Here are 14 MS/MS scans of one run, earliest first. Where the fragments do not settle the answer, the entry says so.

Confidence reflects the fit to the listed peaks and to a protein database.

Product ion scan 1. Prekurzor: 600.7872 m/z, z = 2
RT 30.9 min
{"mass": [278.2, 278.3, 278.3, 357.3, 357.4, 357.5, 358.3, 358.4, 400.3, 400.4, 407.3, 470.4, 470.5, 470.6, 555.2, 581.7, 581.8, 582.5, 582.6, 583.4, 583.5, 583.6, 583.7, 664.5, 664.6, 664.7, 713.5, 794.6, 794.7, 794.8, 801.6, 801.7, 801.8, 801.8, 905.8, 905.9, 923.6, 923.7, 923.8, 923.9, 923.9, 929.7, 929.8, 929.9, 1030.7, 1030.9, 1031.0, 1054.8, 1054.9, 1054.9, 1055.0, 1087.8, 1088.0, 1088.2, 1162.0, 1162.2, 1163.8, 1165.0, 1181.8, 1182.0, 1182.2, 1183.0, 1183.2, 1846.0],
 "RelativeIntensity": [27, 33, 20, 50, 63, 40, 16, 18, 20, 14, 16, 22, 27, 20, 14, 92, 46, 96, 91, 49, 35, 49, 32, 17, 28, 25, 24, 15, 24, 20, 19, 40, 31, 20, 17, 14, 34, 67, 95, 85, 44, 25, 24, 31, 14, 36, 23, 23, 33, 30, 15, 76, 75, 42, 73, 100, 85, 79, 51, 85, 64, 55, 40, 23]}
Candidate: IGNDHSAVEMK, probability 0.75; alternatively anything else, probability 0.25
Marked peaks:
278.3,y2
400.3,b4
407.3,y3
664.6,y6
794.7,b8
801.7,y7
905.8,b9-H2O
923.8,b9
1030.9,y9
1054.9,b10
1087.8,y10

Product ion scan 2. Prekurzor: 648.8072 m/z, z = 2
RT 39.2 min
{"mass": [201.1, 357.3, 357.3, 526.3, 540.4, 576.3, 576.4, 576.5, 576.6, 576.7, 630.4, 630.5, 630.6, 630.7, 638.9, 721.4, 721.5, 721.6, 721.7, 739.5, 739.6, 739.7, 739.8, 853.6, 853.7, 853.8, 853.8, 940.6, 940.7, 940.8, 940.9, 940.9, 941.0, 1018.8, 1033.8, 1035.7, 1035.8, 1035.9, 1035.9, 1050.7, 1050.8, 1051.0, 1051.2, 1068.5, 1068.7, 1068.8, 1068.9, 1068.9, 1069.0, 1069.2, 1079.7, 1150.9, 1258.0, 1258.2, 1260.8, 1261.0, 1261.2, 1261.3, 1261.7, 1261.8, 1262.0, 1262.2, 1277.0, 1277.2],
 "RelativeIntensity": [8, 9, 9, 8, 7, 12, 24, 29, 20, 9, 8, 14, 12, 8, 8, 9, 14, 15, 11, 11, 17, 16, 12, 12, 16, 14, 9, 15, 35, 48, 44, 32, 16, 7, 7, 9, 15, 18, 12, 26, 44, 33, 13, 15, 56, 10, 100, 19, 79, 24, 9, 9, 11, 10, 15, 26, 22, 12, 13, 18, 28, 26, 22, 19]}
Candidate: DIQSNYSQVDK, probability 0.90
Modifications: none | Chemical formula: C54H85N15O22
Marked peaks:
357.3,b3
540.4,b5-H2O
576.5,y5
721.6,b6
739.6,y6
853.7,y7
940.8,y8
1018.8,b9-NH3
1035.9,b9
1068.9,y9
1150.9,b10

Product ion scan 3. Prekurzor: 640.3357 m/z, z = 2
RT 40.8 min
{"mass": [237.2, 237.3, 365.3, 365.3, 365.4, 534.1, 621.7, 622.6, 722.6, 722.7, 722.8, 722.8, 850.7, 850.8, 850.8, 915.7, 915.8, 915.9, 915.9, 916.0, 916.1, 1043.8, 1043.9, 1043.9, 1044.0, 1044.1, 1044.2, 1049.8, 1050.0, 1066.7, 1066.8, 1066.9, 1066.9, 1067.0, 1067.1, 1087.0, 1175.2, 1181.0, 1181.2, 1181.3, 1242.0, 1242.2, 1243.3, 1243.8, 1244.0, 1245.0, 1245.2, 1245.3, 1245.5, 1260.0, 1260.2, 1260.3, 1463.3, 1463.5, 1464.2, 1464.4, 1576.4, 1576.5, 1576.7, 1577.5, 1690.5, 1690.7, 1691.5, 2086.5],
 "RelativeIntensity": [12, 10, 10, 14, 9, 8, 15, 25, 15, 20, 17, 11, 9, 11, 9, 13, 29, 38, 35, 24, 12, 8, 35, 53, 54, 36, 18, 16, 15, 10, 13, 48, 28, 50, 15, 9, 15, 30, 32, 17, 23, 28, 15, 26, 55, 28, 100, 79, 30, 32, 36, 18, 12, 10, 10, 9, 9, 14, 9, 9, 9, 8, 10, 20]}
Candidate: none found

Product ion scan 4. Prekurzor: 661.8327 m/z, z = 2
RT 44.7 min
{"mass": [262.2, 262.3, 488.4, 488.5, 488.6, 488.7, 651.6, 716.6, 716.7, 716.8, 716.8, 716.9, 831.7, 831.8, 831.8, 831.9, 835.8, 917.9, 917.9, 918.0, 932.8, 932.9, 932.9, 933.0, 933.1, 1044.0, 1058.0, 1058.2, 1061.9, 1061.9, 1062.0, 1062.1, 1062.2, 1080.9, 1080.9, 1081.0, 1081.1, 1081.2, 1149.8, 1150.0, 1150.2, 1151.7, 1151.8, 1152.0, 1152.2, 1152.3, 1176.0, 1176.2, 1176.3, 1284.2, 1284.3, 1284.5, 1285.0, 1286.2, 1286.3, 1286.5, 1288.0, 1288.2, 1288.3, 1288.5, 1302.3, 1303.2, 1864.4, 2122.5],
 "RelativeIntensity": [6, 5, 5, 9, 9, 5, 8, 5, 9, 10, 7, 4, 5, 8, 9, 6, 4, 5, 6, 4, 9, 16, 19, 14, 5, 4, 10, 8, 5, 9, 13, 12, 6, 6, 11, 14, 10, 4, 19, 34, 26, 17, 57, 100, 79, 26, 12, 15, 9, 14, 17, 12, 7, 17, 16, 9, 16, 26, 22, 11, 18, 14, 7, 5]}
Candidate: FNETDLDVNKK, probability 0.85; alternatively anything else, probability 0.15
Modifications: none | Chemical formula: C57H91N15O21
Marked peaks:
262.3,b2
488.5,y4
716.8,y6
831.8,y7
835.8,b7
917.9,b8-NH3
932.9,y8
1044.0,y9-H2O
1062.0,y9
1176.0,y10

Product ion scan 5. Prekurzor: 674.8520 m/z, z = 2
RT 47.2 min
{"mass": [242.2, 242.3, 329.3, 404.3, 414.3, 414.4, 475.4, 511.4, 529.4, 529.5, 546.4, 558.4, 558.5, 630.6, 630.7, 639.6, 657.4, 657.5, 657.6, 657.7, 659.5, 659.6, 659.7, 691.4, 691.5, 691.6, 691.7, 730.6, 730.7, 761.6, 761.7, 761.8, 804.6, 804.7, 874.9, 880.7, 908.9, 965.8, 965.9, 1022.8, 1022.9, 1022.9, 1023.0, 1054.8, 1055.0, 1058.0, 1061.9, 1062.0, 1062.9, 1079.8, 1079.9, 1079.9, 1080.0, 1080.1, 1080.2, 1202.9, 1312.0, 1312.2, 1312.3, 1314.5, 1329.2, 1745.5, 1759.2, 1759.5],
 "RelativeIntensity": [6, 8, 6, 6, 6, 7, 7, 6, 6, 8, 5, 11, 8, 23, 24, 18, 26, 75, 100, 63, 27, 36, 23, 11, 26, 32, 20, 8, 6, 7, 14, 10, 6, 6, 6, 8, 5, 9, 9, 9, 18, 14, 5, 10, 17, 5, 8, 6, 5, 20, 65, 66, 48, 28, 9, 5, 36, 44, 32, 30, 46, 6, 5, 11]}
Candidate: [+57.0215]-VIGGGFTGQAGATR, probability 0.40; alternatively anything else, probability 0.60
Marked peaks:
404.3,y4
475.4,y5
761.7,y8
874.9,b9
908.9,y9
965.9,y10
1022.9,y11
1061.9,y12-H2O
1079.9,y12

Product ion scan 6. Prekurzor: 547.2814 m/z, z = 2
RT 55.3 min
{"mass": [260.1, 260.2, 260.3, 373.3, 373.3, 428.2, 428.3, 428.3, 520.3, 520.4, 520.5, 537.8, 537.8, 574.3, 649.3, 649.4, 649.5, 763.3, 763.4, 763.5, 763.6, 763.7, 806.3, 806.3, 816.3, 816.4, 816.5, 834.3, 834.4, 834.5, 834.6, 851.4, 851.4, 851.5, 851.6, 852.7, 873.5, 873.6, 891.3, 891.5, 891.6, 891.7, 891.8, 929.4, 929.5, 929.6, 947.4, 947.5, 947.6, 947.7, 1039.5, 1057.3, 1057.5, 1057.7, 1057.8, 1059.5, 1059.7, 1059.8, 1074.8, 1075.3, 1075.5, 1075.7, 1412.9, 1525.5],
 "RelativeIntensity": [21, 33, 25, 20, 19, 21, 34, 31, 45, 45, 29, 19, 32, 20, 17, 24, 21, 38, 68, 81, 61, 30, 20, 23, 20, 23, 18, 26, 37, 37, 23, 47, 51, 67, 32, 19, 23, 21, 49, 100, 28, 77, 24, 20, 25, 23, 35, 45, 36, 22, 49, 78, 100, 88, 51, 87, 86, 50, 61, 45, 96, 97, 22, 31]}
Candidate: DSQNEFILK, probability 0.90
Modifications: none | Chemical formula: C48H76N12O17
Marked peaks:
260.2,y2
373.3,y3
428.2,b4-NH3
520.4,y4
574.3,b5
649.4,y5
763.5,y6
816.4,b7-H2O
834.5,b7
873.5,y7-H2O
891.5,y7
929.5,b8-H2O
947.5,b8

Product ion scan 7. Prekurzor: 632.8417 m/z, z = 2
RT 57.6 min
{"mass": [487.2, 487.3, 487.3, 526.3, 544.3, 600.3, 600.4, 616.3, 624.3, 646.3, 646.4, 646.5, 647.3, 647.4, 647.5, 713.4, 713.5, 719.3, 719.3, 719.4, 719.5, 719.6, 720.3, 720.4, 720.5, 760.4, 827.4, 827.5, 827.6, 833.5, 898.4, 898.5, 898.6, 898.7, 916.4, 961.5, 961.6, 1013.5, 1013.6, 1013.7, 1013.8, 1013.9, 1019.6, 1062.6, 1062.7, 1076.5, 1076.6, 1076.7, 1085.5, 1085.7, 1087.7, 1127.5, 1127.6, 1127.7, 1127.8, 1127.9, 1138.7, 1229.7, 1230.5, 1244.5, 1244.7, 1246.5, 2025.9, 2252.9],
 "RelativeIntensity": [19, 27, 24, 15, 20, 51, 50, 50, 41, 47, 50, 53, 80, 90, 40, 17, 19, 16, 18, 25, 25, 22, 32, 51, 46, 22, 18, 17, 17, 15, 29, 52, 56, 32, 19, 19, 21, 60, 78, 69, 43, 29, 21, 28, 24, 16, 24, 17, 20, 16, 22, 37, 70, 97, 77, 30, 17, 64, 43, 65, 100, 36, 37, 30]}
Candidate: HNDANILALGAR, probability 0.90
Modifications: none | Chemical formula: C53H89N19O17
Marked peaks:
487.3,y5
600.3,y6
647.4,b6-H2O
713.5,y7
760.4,b7-H2O
827.4,y8
898.6,y9
1013.6,y10
1019.6,b10
1062.6,a11
1127.7,y11

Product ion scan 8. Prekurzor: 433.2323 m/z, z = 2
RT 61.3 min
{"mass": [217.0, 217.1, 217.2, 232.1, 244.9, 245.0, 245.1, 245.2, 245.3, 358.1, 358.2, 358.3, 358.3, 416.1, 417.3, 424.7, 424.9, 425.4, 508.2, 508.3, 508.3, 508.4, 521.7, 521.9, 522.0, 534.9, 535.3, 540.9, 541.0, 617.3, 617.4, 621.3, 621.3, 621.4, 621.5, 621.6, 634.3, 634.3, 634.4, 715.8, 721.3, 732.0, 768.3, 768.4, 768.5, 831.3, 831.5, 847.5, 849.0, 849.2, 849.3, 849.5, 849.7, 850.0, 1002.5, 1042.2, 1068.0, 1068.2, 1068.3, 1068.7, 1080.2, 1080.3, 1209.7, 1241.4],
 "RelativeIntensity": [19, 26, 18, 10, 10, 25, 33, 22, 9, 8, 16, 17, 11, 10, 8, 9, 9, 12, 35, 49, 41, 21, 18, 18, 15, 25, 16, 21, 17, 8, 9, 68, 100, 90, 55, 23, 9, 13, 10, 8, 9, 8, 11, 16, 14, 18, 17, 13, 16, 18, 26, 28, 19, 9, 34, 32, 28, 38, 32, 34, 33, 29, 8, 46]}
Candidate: PFIFEGR, probability 0.60; alternatively anything else, probability 0.40
Marked peaks:
217.1,a2
232.1,y2
245.1,b2
358.3,b3
508.3,y4
621.3,y5
634.3,b5
768.4,y6

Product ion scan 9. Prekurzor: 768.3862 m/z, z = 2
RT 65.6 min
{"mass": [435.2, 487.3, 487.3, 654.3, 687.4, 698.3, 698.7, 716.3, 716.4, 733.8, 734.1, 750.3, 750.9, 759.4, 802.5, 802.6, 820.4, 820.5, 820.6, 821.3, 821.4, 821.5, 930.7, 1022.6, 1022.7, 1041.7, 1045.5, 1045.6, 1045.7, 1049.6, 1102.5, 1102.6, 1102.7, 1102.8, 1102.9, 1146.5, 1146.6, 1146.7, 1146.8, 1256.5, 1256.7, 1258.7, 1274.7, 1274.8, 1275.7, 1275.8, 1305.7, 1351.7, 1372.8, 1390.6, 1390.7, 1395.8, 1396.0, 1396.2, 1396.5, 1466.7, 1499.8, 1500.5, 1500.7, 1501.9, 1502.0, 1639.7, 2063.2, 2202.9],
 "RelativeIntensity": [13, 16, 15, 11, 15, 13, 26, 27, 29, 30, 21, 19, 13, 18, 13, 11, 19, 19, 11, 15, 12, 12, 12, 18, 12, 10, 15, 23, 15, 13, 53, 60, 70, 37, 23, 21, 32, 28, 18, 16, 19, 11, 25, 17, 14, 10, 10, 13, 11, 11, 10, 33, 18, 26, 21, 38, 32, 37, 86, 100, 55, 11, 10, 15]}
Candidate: FNQTDQDSINLLK, probability 0.90
Modifications: none | Chemical formula: C66H106N18O24
Marked peaks:
487.3,y4
687.4,y6
716.4,b6-H2O
734.1,b6
759.4,precursor-H2O++
802.5,y7
930.7,y8
1045.6,y9
1049.6,b9
1146.6,y10
1256.7,y11-H2O
1258.7,b11-H2O
1274.7,y11
1372.8,b12-NH3

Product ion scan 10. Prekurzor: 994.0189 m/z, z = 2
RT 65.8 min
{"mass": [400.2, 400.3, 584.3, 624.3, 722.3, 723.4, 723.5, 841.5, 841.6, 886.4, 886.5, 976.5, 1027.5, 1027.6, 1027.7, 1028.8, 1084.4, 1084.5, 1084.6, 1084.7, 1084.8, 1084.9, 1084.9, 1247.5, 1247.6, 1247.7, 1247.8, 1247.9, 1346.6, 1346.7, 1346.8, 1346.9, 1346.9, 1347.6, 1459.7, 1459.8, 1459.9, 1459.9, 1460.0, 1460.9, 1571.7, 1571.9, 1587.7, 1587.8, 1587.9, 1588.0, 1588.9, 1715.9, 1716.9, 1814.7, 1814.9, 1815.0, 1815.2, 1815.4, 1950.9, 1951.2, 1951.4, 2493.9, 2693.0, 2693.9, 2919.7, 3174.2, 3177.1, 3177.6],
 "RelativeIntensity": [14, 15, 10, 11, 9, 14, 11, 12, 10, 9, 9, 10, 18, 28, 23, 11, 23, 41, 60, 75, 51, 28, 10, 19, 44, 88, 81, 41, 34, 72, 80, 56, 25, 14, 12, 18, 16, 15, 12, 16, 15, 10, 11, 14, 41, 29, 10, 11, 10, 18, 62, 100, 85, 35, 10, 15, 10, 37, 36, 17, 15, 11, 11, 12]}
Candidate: GN[+0.9840]NIQIVYGGEQEAIKPR, probability 0.80; alternatively GNN[+0.9840]IQIVYGGEQEAIKPR, probability 0.15
Marked peaks, assuming the first:
400.2,b4 or y3
584.3,y5
624.3,b6-NH3 or y11++
722.3,b7-H2O
723.4,b7-NH3
841.5,y7
886.4,b8-NH3
1027.6,y9
1084.7,y10
1247.7,y11
1346.8,y12
1459.8,y13
1588.0,y14
1588.9,y14 13C
1715.9,b16
1716.9,b16 13C
1815.0,y16

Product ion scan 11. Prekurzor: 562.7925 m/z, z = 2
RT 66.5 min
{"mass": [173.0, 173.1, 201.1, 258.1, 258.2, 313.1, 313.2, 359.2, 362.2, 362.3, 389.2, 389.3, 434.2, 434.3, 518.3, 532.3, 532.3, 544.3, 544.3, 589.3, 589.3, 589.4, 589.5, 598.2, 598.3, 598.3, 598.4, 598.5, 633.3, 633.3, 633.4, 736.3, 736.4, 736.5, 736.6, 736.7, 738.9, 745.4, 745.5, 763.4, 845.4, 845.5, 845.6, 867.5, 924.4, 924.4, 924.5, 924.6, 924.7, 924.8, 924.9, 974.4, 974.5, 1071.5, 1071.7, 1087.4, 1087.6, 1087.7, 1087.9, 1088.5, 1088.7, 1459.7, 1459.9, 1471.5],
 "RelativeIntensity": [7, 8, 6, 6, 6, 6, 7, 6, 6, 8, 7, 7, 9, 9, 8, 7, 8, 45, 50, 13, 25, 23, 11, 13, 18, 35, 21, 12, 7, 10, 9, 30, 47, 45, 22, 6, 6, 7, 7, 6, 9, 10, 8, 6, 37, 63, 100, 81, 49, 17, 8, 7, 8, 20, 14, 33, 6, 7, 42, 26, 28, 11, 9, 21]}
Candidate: SIGMFGGITNK, probability 0.90
Modifications: none | Chemical formula: C49H81N13O15S
Marked peaks:
173.1,a2
201.1,b2
258.1,b3
362.3,y3
389.2,b4
434.3,y8++
518.3,b5-H2O
532.3,y5
589.3,y6
736.4,y7
745.5,b8-H2O
763.4,b8
867.5,y8
924.5,y9

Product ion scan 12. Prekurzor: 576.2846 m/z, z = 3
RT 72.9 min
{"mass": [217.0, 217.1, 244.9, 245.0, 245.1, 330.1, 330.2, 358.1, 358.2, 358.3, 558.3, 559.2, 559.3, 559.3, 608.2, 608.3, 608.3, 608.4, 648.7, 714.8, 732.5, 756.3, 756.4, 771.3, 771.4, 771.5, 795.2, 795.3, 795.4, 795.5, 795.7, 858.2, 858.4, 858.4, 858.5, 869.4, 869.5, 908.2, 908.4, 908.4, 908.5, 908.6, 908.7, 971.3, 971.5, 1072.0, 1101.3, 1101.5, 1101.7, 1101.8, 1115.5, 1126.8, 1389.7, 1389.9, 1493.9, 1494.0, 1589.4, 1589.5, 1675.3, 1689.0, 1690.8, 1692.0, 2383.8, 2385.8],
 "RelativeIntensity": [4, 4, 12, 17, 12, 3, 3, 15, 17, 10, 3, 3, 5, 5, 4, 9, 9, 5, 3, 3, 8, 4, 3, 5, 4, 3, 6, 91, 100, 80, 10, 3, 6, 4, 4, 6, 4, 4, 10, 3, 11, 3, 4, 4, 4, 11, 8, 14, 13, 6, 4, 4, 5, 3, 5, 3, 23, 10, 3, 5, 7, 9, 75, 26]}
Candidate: EDNNLAVISYGNVYR, probability 0.50; alternatively anything else, probability 0.50
Marked peaks:
217.0,a2
245.0,b2
608.3,y5
756.3,b7
771.3,y6
858.4,y7
869.4,b8
971.5,y8
1101.5,b10-H2O
1389.7,b13

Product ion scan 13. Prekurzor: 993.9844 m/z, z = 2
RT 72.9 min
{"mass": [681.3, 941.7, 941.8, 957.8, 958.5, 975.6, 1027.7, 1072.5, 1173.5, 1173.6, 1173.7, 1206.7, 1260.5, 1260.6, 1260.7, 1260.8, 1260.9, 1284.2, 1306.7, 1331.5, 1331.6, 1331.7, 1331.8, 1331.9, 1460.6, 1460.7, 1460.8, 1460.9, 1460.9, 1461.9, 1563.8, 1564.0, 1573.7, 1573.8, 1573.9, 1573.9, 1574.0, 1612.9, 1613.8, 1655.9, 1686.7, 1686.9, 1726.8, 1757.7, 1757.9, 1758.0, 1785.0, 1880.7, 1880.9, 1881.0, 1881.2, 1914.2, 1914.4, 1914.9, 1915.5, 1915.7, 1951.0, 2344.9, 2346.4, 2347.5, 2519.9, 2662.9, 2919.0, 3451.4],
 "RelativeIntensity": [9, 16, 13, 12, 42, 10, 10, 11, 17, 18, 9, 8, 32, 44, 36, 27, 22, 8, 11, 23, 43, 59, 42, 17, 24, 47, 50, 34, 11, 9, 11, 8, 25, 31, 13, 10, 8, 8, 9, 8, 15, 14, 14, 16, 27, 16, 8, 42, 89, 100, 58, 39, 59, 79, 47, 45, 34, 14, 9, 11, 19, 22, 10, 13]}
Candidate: no confident match

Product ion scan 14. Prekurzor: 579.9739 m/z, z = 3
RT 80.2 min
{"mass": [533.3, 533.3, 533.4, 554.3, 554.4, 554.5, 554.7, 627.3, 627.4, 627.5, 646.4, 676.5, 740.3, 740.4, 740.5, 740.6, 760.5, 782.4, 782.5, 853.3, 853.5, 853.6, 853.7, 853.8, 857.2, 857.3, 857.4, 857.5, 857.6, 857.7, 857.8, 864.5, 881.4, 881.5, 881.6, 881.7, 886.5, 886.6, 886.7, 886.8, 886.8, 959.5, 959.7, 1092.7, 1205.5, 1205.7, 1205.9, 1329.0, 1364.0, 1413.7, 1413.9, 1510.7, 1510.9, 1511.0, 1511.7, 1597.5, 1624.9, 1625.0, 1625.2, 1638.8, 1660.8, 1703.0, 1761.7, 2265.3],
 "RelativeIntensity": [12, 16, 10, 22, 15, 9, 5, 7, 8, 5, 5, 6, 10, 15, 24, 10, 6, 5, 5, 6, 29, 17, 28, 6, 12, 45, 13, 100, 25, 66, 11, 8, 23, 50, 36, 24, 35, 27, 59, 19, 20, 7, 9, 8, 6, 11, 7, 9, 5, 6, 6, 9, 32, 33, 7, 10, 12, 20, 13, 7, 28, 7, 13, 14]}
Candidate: INFVHGNVPNIYTIH, probability 0.85; alternatively anything else, probability 0.15
Modifications: none | Chemical formula: C81H120N22O21
Marked peaks:
533.3,y4
646.4,y5
760.5,y6
782.5,b7
857.5,y7
864.5,b8-NH3
881.5,b8
1092.7,b10
1205.7,b11
1364.0,y12
1511.0,y13
1625.0,y14

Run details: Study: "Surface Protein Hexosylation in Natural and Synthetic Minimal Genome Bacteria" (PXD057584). Organisms in this study: Mycoplasmoides genitalium G37 and Mycoplasma mycoides subsp. capri str. GM12. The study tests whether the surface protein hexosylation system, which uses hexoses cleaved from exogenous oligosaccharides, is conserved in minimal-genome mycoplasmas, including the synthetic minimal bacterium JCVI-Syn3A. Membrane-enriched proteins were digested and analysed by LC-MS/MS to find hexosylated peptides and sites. Sample conditions: strain: JCVI-Syn3A; material: membrane-enriched cell fraction; genotype: synthetic minimal genome; medium: SP4 medium with 3 mg/mL maltose; time: stationary phase; extract: trypsin/Lys-C digest, C18 cleanup. The digest was prepared with trypsin. MS instrument: LTQ Orbitrap Velos Pro. The fragment scans are low resolution (about ±0.5 m/z).